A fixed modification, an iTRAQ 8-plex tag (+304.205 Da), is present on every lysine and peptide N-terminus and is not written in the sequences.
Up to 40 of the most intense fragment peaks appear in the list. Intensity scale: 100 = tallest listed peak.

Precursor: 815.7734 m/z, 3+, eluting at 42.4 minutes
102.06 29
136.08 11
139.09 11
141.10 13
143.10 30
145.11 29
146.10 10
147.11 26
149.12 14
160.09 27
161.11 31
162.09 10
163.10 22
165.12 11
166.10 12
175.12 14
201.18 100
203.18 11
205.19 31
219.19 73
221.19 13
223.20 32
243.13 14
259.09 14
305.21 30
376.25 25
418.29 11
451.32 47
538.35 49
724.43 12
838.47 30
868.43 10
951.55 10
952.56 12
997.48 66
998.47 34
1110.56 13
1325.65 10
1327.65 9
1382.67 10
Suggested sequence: AFSEEELEAAILNWSK
Reliability: very strong, 99%
Other possibilities: nothing close
Formula: C97[13C]14H173N25[15N]2O34
Mass error: -2.7 ppm
Bonds covered: 8 of 15
Neutral mass: 2444.298 Da
Marked peaks: y2 (538.35), y1 (451.32), cleaved tag (305.21), y4 (838.47), Imm-E (102.06), b1 (376.25), b7 (1110.56), y3 (724.43), y5 (951.55), b5 (868.43)

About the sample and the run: The sample material stems from Acanthochromis polyacanthus. The sample: material: whole brain; time: juvenile, 5 weeks old; extract: protein, tryptic peptides, SCX fractionated; mixed channels: control and elevated CO2 (short-term, long-term, inter-generational) for sensitive and tolerant parental phenotypes. Peptides were generated by digestion with trypsin. Mass spectrometer: Q Exactive HF.